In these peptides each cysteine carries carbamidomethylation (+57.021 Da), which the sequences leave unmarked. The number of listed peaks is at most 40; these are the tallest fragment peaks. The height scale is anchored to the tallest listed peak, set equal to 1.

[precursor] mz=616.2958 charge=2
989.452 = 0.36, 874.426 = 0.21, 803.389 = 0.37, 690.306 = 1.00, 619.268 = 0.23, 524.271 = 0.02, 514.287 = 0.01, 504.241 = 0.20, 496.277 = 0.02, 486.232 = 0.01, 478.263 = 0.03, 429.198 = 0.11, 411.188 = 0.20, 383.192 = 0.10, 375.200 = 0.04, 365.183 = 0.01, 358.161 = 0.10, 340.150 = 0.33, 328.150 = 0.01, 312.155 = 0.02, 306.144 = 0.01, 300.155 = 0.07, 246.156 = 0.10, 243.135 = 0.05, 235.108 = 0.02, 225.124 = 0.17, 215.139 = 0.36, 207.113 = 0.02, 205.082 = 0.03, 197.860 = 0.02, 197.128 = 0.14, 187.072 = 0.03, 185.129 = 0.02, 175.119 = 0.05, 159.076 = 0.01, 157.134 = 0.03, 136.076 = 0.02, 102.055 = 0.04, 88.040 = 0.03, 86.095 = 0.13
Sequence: ELDAIADEEAR (firm, 99%)
Molecular formula: C50H82N14O22 | Theoretical neutral mass: 1230.5728 Da | Precursor error: +3.4 ppm | Cleavages seen: 9 of 10 | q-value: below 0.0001 | Species: Sordaria macrospora | Stretches of unproven order: E1-L2
Ions assigned:
989.452 = 0.36 = y9, 874.426 = 0.21 = y8, 803.389 = 0.37 = y7, 690.306 = 1.00 = y6, 619.268 = 0.23 = y5, 524.271 = 0.02 = b5-H2O, 514.287 = 0.01 = n/a, 504.241 = 0.20 = y4, 496.277 = 0.02 = n/a, 486.232 = 0.01 = y4-H2O, 478.263 = 0.03 = n/a, 429.198 = 0.11 = b4, 411.188 = 0.20 = b4-H2O, 383.192 = 0.10 = n/a, 375.200 = 0.04 = y3, 365.183 = 0.01 = n/a, 358.161 = 0.10 = b3, 340.150 = 0.33 = b3-H2O, 328.150 = 0.01 = n/a, 312.155 = 0.02 = n/a, 306.144 = 0.01 = n/a, 300.155 = 0.07 = int LDA, 246.156 = 0.10 = y2, 243.135 = 0.05 = b2, 235.108 = 0.02 = n/a, 225.124 = 0.17 = b2-H2O, 215.139 = 0.36 = a2, 207.113 = 0.02 = n/a, 205.082 = 0.03 = n/a, 197.860 = 0.02 = n/a, 197.128 = 0.14 = n/a, 187.072 = 0.03 = int DA, 185.129 = 0.02 = int AI, 175.119 = 0.05 = y1, 159.076 = 0.01 = int DA-CO, 157.134 = 0.03 = int AI-CO, 136.076 = 0.02 = n/a, 102.055 = 0.04 = a1, 88.040 = 0.03 = immonium D, 86.095 = 0.13 = immonium L/I

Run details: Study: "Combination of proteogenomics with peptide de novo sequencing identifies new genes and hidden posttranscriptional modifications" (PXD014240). The origin of the sample is Sordaria macrospora. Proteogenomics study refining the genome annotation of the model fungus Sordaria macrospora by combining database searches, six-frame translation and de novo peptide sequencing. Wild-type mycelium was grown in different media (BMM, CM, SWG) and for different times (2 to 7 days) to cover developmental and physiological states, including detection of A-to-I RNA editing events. Recorded for this sample: strain: R19027 (wild type); genotype: wild type; genome: PRJNA391581; material: mycelium; time: 7 days; medium: BMM liquid medium; method: trypsin digestion, pH 8. Peptides were produced with trypsin as the protease.